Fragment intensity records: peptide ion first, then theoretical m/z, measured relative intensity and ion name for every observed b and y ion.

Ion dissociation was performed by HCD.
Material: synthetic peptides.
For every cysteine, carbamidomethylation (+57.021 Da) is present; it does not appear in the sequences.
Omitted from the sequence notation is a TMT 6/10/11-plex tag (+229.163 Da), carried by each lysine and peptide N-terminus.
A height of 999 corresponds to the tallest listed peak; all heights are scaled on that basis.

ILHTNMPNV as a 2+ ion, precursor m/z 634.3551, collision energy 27
ion at 232.129, 60 y2
ion at 329.182, 999 y3
ion at 343.254, 20 b1
ion at 347.726, 20 b4 2+
ion at 404.748, 300 b5 2+
ion at 456.338, 40 b2
ion at 460.222, 120 y4
ion at 470.268, 370 b6 2+
ion at 518.794, 110 b7 2+
ion at 575.816, 320 b8 2+
ion at 593.397, 100 b3
ion at 675.313, 10 y6
ion at 694.445, 60 b4
ion at 808.488, 170 b5
ion at 812.372, 10 y7
ion at 939.528, 559 b6

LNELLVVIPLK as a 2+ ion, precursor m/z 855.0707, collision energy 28
ion at 343.254, 166 b1
ion at 376.276, 166 y1
ion at 586.413, 999 y3
ion at 699.424, 83 b4
ion at 699.497, 166 y4
ion at 798.565, 250 y5
ion at 812.508, 333 b5
ion at 897.633, 166 y6
ion at 911.576, 333 b6
ion at 1010.645, 333 b7
ion at 1123.729, 250 b8

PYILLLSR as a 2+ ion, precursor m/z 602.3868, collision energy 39
ion at 175.119, 649 y1
ion at 262.151, 110 y2
ion at 327.223, 20 b1
ion at 375.235, 70 y3
ion at 488.319, 120 y4
ion at 490.286, 400 b2
ion at 601.403, 180 y5
ion at 603.370, 759 b3
ion at 714.487, 140 y6
ion at 716.454, 999 b4
ion at 829.539, 619 b5
ion at 877.551, 170 y7
ion at 942.623, 120 b6

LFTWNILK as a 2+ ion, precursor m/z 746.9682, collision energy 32
ion at 343.254, 999 b1
ion at 376.276, 849 y1
ion at 489.360, 679 y2
ion at 490.323, 569 b2
ion at 591.370, 589 b3
ion at 602.444, 290 y3
ion at 716.487, 579 y4
ion at 777.450, 270 b4
ion at 891.493, 500 b5
ion at 902.566, 509 y5
ion at 1003.614, 519 y6
ion at 1004.577, 699 b6
ion at 1117.661, 360 b7
ion at 1150.682, 719 y7

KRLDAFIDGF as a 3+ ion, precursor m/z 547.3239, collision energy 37
ion at 166.086, 539 y1
ion at 223.108, 250 y2
ion at 338.135, 20 y3
ion at 372.268, 30 b2 2+
ion at 428.810, 10 b3 2+
ion at 486.324, 689 b4 2+
ion at 521.842, 400 b5 2+
ion at 595.377, 999 b6 2+
ion at 651.919, 220 b7 2+
ion at 709.432, 909 b8 2+
ion at 737.943, 320 b9 2+
ion at 971.640, 20 b4
ion at 1042.677, 20 b5
ion at 1189.746, 60 b6